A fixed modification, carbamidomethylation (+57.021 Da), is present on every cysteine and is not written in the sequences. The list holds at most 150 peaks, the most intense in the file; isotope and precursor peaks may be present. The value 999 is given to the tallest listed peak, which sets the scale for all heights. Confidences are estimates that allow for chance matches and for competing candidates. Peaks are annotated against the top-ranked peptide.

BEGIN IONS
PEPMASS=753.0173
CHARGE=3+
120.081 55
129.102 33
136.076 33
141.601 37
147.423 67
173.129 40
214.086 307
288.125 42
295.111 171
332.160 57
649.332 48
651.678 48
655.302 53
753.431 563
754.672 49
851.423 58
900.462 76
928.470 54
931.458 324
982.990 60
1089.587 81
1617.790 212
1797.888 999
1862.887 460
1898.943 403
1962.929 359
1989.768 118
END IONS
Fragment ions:
| m/z | ion |
|---|---|
| 1617.790 | y14 |
| 931.458 | y16++ |
| 1962.929 | y17 |
| 295.111 | b2 |
| 1797.888 | y16-CH4SO |
| 1898.943 | y17-CH4SO |
| 332.160 | b3-CH4SO |
| 120.081 | imm F |
Best match: FM[Oxidation]TPM[Oxidation]SSFNTPRPEELQGR
Confidence in the match: 60%

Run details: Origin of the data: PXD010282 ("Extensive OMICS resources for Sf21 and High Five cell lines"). The study covers Spodoptera frugiperda and Trichoplusia ni. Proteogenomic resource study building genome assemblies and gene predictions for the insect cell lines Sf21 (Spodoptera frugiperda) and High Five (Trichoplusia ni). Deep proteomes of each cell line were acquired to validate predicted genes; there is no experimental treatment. Sample conditions: strain: High Five; material: cells; extract: tryptic peptides, high pH reversed-phase prefractionated; method: MaxQuant Andromeda peak list, HCD FTMS. Proteins were digested with trypsin. These are deconvoluted peaks, so an ion of higher charge, the precursor included, can appear at its 1+ m/z.